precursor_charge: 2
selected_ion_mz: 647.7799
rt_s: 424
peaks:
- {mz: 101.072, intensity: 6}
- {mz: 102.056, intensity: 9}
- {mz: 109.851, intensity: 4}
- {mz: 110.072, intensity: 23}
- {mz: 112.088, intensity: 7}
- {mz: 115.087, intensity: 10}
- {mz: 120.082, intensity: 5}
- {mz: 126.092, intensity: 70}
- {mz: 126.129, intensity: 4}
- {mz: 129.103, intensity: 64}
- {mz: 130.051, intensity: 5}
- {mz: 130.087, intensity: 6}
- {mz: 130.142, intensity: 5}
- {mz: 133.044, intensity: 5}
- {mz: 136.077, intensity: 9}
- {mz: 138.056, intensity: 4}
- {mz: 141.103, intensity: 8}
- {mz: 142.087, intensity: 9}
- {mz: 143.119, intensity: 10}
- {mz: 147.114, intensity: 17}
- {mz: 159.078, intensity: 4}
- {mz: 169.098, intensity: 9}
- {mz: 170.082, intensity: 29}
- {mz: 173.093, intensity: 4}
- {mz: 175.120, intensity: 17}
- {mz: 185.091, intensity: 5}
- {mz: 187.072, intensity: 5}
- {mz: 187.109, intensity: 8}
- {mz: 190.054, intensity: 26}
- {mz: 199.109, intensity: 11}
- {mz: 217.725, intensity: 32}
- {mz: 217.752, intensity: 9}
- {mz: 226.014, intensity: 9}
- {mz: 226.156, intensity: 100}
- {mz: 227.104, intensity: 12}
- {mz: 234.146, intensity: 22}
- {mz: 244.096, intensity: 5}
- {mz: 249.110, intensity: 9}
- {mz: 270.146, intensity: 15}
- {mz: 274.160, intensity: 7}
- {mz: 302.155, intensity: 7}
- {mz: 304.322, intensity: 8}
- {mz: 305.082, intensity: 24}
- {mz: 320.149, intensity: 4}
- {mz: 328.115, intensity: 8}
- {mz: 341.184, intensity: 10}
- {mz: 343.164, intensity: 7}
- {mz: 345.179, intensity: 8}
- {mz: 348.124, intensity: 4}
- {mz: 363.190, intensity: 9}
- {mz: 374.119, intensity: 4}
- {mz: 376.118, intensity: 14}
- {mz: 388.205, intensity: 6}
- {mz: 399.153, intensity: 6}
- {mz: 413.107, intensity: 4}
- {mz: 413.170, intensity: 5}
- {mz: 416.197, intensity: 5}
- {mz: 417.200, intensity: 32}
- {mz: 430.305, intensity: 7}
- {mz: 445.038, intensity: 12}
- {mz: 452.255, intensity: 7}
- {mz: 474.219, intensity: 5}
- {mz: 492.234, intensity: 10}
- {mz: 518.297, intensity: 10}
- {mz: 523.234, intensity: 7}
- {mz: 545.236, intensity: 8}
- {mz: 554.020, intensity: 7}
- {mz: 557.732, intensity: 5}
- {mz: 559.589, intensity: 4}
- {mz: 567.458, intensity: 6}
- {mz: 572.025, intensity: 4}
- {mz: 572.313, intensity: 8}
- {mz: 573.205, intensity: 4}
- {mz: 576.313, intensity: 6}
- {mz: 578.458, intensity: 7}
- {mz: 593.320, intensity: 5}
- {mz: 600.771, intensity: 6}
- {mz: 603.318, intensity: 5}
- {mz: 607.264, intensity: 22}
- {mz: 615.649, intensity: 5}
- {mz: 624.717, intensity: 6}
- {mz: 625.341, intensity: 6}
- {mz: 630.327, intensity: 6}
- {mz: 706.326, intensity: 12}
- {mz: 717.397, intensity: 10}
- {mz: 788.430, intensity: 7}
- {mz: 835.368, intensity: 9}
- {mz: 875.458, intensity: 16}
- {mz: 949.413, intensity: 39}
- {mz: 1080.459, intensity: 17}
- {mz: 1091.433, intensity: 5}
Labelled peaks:
mz,ion
102.056,immonium E
129.103,y1-H2O+
130.087,y1-NH3+
147.114,y1+
187.109,a1+
234.146,y2+
345.179,y3-H2O+
363.190,y3+
474.219,y4-H2O+
492.234,y4+
607.264,y5+
706.326,y6+
835.368,y7+
949.413,y8+
1080.459,y9+
ID: K[Malonyl]MNEVDEESK - very strong
PTMs: malonylation on K1
Theoretical neutral mass: 1293.5395 Da
Share of listed intensity explained: 24%
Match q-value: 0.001
Observed mass: 1293.545 Da

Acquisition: Derived from Zea mays. Experimental condition: strain: Qingnong-11; material: young leaves; time: four-leaf stage; setting: greenhouse, 25 °C; extract: anti-malonyllysine antibody enrichment of tryptic peptides. Digestion of the proteins employed trypsin. Data were collected with HCD fragmentation on Q Exactive Plus.